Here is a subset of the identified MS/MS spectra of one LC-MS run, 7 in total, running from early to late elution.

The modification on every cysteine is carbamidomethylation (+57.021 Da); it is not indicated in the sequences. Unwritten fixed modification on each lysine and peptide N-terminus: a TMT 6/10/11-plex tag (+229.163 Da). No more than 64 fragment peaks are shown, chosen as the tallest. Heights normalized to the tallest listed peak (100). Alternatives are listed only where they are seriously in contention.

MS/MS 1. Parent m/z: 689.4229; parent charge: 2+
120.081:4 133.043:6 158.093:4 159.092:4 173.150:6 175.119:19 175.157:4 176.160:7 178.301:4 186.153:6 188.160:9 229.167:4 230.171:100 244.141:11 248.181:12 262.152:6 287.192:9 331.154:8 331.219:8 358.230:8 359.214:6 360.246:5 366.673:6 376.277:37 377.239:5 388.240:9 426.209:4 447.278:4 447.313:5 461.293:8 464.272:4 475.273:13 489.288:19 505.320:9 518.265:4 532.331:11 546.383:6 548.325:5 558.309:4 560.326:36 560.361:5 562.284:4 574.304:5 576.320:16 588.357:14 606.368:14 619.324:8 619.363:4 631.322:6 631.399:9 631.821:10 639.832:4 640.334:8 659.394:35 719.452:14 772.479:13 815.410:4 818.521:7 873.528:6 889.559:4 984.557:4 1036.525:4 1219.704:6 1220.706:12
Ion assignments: y1 at 376.28, y2 at 505.32, y3 at 606.37, y4 at 719.45, y5 at 818.52, y6 at 889.56, b1 at 287.19, b2 at 388.24, b3 at 489.29, b4 at 560.33, b5 at 659.39, b6 at 772.48, b7 at 873.53, y3-H2O at 588.36, b8-H2O at 984.56, a2 at 360.25, a3 at 461.29, a4 at 532.33, a5 at 631.40, cleaved tag at 230.17
Match: GTTAVLTEK, probability 99%
Formula: C55[13C]8H110N12[15N]2O19
Precursor mass error: +2.3 ppm
Bonds covered: 8 of 8
From protein: Proteasome subunit beta type-7 (Psmb7, P70195)

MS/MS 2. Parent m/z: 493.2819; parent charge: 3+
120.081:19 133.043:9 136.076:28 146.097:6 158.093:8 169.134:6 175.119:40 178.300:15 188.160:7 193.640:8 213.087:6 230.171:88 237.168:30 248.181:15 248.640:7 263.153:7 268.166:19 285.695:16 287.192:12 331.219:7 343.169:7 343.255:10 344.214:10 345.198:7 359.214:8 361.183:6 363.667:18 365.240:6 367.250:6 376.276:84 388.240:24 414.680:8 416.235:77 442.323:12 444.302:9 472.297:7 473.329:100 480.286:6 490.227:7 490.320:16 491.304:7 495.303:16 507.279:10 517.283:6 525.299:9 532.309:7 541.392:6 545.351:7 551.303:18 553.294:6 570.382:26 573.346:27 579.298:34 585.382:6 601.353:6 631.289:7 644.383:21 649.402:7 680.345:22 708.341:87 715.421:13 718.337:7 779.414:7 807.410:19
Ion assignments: y1 at 376.28, y2 at 473.33, y2++ at 237.17, y3 at 570.38, y3++ at 285.70, b1 at 287.19, b2 at 416.24, b3 at 579.30, b4 at 708.34, b5 at 807.41, a2 at 388.24, a3 at 551.30, a4 at 680.35, a5 at 779.41, immonium Y at 136.08, cleaved tag at 230.17
Match: GEYEVTPPK, probability 99%
Formula: C62[13C]8H110N12[15N]2O20
Precursor mass error: +0.6 ppm
Bonds covered: 8 of 8
From protein: AHNAK nucleoprotein (Ahnak, E9Q616)

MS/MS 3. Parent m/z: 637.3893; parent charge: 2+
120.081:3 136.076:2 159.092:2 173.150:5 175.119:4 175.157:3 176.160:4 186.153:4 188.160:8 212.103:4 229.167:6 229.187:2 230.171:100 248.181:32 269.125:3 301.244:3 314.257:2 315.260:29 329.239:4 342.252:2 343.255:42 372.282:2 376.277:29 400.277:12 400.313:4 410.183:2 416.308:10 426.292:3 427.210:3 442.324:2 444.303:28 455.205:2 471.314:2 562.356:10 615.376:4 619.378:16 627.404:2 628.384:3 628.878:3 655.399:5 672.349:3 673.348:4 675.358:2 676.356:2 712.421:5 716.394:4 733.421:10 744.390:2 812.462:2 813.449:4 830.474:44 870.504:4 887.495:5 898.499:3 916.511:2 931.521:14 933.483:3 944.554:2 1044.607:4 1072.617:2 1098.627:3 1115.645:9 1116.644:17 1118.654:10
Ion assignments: y1 at 376.28, y2 at 562.36, y3 at 619.38, y4 at 733.42, y5 at 830.47, y6 at 931.52, b1 at 343.26, b2 at 444.30, b4 at 655.40, b5 at 712.42, b6 at 898.50, y4-NH3 at 716.39, y5-NH3 at 813.45, b2-H2O at 426.29, a1 at 315.26, a2 at 416.31, a4 at 627.40, a6 at 870.50, precursor-H2O++ at 628.38, precursor-NH3++ at 628.88, PN internal at 212.10, PNG internal at 269.13, PNGW internal at 455.21, immonium W at 159.09, cleaved tag at 230.17
Match: LTPNGWK, probability 99%
Formula: C54[13C]8H98N12[15N]2O14
Precursor mass error: +3.5 ppm
Bonds covered: 6 of 6
From protein: 2,4-dienoyl-CoA reductase [(3E)-enoyl-CoA-producing], mitochondrial (Decr1, Q9CQ62)

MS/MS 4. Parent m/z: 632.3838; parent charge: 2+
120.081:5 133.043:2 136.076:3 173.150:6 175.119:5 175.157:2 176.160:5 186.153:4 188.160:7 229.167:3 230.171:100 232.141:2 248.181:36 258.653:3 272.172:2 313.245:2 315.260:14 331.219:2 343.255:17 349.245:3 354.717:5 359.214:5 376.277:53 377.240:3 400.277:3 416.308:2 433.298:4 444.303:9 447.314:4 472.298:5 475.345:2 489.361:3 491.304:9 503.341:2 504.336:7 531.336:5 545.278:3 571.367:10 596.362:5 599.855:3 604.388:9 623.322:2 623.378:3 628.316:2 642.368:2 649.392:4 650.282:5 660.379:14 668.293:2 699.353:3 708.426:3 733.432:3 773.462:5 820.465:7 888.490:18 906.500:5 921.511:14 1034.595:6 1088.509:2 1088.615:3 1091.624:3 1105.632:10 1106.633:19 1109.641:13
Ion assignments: y1 at 376.28, y2 at 491.30, y3 at 604.39, y4 at 733.43, y5 at 820.47, y6 at 921.51, b1 at 343.26, b2 at 444.30, b3 at 531.34, b4 at 660.38, b5 at 773.46, b6 at 888.49, b4-H2O at 642.37, a1 at 315.26, a2 at 416.31, a3 at 503.34, precursor-H2O++ at 623.38, cleaved tag at 230.17
Match: LTSELDK, probability 99%
Formula: C50[13C]8H100N10[15N]2O18
Precursor mass error: +3.4 ppm
Bonds covered: 6 of 6
From protein: Serine/threonine-protein kinase MRCK alpha (Cdc42bpa, Q3UU96)

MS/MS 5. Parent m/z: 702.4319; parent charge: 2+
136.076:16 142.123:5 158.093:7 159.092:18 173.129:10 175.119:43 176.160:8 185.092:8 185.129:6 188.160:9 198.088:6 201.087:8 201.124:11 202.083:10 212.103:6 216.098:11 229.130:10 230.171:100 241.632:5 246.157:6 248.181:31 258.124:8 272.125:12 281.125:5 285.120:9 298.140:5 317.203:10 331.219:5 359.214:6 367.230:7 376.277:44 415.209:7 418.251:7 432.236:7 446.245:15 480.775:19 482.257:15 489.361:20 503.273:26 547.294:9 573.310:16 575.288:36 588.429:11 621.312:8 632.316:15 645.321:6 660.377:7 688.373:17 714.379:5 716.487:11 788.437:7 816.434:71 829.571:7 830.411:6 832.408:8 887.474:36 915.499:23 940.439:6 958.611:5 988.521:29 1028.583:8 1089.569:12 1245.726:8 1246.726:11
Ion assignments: y1 at 376.28, y2 at 489.36, y3 at 588.43, y4 at 716.49, y5 at 829.57, y6 at 958.61, b1 at 317.20, b2 at 446.25, b3 at 575.29, b4 at 688.37, b5 at 816.43, b6 at 915.50, b7 at 1028.58, a2 at 418.25, a3 at 547.29, a4 at 660.38, a5 at 788.44, cleaved tag at 230.17
Match: SEEIQVIK, probability 99%
Formula: C57[13C]8H112N12[15N]2O19
Precursor mass error: +3.9 ppm
Bonds covered: 7 of 7
From protein: von Willebrand factor A domain-containing protein 8 (Vwa8, Q8CC88)

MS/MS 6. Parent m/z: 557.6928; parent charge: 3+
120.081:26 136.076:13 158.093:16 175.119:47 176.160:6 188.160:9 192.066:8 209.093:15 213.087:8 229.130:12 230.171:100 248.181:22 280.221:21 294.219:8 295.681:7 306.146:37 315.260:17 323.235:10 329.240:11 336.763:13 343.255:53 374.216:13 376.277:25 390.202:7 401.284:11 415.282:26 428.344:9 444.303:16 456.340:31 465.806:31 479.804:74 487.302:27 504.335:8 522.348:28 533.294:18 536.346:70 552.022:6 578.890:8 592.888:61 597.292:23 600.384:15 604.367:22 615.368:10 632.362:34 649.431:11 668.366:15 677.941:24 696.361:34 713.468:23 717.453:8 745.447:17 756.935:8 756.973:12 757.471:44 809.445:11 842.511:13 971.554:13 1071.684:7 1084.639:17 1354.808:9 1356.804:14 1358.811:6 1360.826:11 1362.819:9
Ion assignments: y1 at 175.12, y4 at 374.22, y5 at 487.30, y6 at 600.38, y7 at 713.47, y8 at 842.51, y9 at 971.55, y10 at 1084.64, b1++ at 294.22, b3++ at 415.28, b4++ at 479.80, b5 at 1071.68, b5++ at 536.35, b6++ at 592.89, b7++ at 649.43, b8++ at 677.94, y1-NH3 at 158.09, y2-NH3 at 229.13, precursor-NH3+++ at 552.02, cleaved tag at 230.17
Match: KLEELLLGAAR, probability 99%
Formula: C70[13C]8H137N17[15N]2O20
Precursor mass error: +4.1 ppm
Bonds covered: 9 of 10
From protein: Oxysterol-binding protein-related protein 1 (Osbpl1a, Q91XL9)

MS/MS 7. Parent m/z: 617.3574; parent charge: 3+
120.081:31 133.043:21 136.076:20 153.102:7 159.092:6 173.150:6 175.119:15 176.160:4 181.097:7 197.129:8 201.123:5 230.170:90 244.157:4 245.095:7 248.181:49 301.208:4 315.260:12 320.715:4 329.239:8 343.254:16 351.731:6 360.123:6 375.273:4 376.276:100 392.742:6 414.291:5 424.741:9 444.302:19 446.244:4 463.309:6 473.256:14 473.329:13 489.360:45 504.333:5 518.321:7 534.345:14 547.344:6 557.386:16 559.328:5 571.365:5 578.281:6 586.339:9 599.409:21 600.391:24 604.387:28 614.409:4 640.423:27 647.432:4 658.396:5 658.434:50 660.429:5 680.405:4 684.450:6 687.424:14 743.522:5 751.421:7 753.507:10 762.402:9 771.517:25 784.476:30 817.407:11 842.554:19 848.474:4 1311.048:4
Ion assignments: y1 at 376.28, y2 at 489.36, y3 at 604.39, y4 at 751.42, y5 at 848.47, y5++ at 424.74, b1 at 343.25, b2 at 444.30, b3 at 557.39, b4 at 658.43, b5 at 771.52, b6 at 842.55, y4-CH4SO at 687.42, y5-CH4SO at 784.48, y5-CH4SO++ at 392.74, b4-H2O at 640.42, b5-H2O at 753.51, a1 at 315.26, a5 at 743.52, PM(ox) internal at 245.10, PM(ox)D internal at 360.12, immonium C(cam) at 133.04, cleaved tag at 230.17
Match: ITLTLACPM(ox)DLK, probability 99%
Formula: C76[13C]8H146N16[15N]2O23S2
Precursor mass error: +2.4 ppm
Bonds covered: 11 of 11
From protein: Glycine receptor subunit alpha-1 (Glra1, Q64018)

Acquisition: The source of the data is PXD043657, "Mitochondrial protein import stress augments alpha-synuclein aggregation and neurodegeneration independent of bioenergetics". Derived from Mus musculus. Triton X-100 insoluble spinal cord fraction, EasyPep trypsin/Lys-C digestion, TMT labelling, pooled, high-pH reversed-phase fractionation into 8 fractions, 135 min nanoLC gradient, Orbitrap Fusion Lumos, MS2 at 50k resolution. Sample conditions: material: spinal cord, Triton X-100 insoluble fraction; extract: 0.5% Triton X-100 insoluble fraction. The protease used was trypsin. Instrument of acquisition: Orbitrap Fusion Lumos.